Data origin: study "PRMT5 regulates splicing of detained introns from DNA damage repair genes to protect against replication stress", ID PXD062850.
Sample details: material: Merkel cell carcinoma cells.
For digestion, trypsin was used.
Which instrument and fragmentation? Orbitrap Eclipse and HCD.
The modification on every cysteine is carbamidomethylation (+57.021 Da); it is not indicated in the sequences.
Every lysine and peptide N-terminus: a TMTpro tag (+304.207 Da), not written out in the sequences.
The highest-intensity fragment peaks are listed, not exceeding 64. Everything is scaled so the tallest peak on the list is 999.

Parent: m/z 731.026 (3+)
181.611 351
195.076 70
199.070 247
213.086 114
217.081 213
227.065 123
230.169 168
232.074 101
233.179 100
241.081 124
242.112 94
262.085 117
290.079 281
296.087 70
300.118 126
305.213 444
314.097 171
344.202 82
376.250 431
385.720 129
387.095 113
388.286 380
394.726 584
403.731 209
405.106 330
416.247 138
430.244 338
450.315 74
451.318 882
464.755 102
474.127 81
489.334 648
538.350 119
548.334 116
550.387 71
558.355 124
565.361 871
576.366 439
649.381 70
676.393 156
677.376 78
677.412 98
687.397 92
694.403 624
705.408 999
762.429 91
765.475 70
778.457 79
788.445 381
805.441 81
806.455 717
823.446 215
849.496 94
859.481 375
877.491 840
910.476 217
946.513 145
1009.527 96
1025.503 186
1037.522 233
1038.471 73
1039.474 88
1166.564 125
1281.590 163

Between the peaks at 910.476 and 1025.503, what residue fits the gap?
Delta = 115.027; match: aspartate (D) (residue mass 115.027).

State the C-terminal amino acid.
Lysine, symbol K.

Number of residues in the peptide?
14 residues long.

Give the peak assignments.
y_1 (451.318), y_2 (565.361), y_3 (694.403), y_4 (823.446), y_5 (910.476), y_6 (1025.503), b_1 (376.250), b_2 (489.334), b_3 (576.366), b_4 (705.408), b_5 (806.455), b_6 (877.491), b_7 (1037.522), b_8 (1166.564), b_9 (1281.590), y_2-17 (548.334), y_3-18 (676.393), y_3-17 (677.376), y_4-18 (805.441), b_3-18 (558.355), b_4-18 (687.397), b_5-18 (788.445), b_6-18 (859.481), a_4 (677.412), a_5 (778.457), a_6 (849.496), a_7 (1009.527), int(SE-18) (199.070), int(SE) (217.081), int(AC) (232.074), int(CE-28) (262.085), int(CE) (290.079), int(CED-18) (387.095), int(CED) (405.106), tag ion (305.213)

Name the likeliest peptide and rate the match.
ALSETACEDSEENK (confidence 0.99)

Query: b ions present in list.
b1, b2, b3, b4, b5, b6, b7, b8 and b9.